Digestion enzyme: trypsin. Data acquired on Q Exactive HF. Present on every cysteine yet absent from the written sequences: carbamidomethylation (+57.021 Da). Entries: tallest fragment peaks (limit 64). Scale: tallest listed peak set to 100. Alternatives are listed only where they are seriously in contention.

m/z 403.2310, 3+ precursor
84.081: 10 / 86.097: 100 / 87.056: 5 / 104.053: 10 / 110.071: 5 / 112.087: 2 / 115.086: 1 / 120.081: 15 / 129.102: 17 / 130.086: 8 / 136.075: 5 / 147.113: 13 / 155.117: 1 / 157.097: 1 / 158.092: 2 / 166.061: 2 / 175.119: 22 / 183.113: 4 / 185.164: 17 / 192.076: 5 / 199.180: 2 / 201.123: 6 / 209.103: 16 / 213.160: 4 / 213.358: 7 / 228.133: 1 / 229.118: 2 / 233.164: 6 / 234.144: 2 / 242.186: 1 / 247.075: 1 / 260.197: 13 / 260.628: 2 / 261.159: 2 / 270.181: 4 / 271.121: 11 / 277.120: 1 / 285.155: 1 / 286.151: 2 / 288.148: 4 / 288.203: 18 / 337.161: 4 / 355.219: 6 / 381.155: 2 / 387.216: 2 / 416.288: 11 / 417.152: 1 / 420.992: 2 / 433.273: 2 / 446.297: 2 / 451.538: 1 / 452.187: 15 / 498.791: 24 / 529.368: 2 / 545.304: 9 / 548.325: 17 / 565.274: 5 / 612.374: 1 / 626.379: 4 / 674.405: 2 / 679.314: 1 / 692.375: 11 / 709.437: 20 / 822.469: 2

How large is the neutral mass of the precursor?
Applying (m/z − 1.00728) × 3 yields 1206.671 Da.

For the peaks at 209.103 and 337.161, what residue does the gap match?
Observed 128.058, residue mass 128.059, matched to glutamine (Q).

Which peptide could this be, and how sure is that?
* AHQDLNLGVLK | 99%

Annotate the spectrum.
147.113 [y_1], 260.197 [y_2], 416.288 [y_4], 529.368 [y_5], 209.103 [b_2], 337.161 [b_3], 452.187 [b_4], 565.274 [b_5], 679.314 [b_6], 129.102 [y_1-H2O], 130.086 [y_1-NH3], 242.186 [y_2-H2O], 270.181 [LGV internal], 285.155 [NLG internal], 84.081 [Imm-K-NH3], 86.097 [Imm-L/I], 87.056 [Imm-N], 110.071 [Imm-H]